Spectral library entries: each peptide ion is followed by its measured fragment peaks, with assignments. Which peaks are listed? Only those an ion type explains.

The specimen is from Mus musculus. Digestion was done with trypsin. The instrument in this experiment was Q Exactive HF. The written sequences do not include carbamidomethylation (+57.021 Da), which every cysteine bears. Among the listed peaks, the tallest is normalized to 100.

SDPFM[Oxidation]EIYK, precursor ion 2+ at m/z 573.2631
943.458=100 <y7>
879.464=40 <y7-CH4SO>
846.402=20 <y6>
782.407=15 <y6-CH4SO>
699.338=12 <y5>
635.342=12 <y5-CH4SO>
634.289=7 <int PFM[Oxidation]EI>
521.207=17 <int PFM[Oxidation]E>
424.151=7 <int FM[Oxidation]E>
423.259=8 <y3>
392.163=11 <int PFM[Oxidation]>
310.176=17 <y2>
203.066=14 <b2>
175.071=18 <a2>
147.113=37 <y1>
136.075=28 <imm Y>
129.102=34 <y1-H2O>
120.081=50 <imm F>
102.055=7 <imm E>
ID confidence: near certain

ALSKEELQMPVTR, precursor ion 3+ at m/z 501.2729
1317.666=7 <y11>
1102.551=5 <y9>
899.479=7 <b8>
771.426=9 <b7>
743.427=4 <a7>
731.382=7 <y6>
714.364=3 <y6-NH3>
658.339=11 <b6>
603.331=22 <y5>
472.287=100 <y4>
455.260=6 <y4-NH3>
375.234=10 <y3>
276.166=7 <y2>
259.140=9 <y2-NH3>
201.123=8 <int LS>
185.128=11 <b2>
175.119=21 <y1>
173.128=12 <int LS-CO>
158.092=5 <y1-NH3>
157.133=25 <a2>
104.053=14 <imm M>
ID confidence: near certain

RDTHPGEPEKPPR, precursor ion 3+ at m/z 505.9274
1515.762=99 <precursor>
723.410=100 <y6>
510.243=63 <b4>
503.770=12 <y9++>
497.321=21 <y4>
482.250=17 <a4>
369.225=26 <y3>
332.662=15 <b6++>
284.122=14 <int PGE>
175.119=12 <y1>
155.082=10 <int PG>
110.070=20 <imm H>
ID confidence: near certain

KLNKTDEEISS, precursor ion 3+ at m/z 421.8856
958.488=56 <b8>
940.468=14 <b8-H2O>
930.492=14 <a8>
829.438=5 <b7>
812.414=4 <b7-NH3>
811.431=5 <b7-H2O>
700.399=7 <b6>
683.374=5 <b6-NH3>
484.324=8 <b4>
459.224=4 <int NKTD>
406.717=4 <b7-NH3++>
356.229=11 <b3>
346.126=5 <int TDE>
339.203=8 <b3-NH3>
242.187=5 <b2>
224.176=4 <b2-H2O>
193.083=29 <y2>
175.071=19 <y2-H2O>
106.050=100 <y1>
102.055=29 <imm E>
101.108=4 <a1>
ID confidence: near certain

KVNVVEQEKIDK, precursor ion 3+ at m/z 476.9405
1300.720=9 <y11>
988.524=14 <y8>
889.458=12 <y7>
871.459=5 <y7-H2O>
760.409=7 <y6>
632.353=8 <y5>
503.321=6 <y4>
441.280=10 <b4>
424.256=8 <b4-NH3>
413.290=5 <a4>
375.224=6 <y3>
325.188=5 <b3-NH3>
262.140=9 <y2>
147.113=25 <y1>
130.087=17 <y1-NH3>
129.102=100 <y1-H2O>
102.055=18 <imm E>
101.069=15 <imm Q>
ID confidence: near certain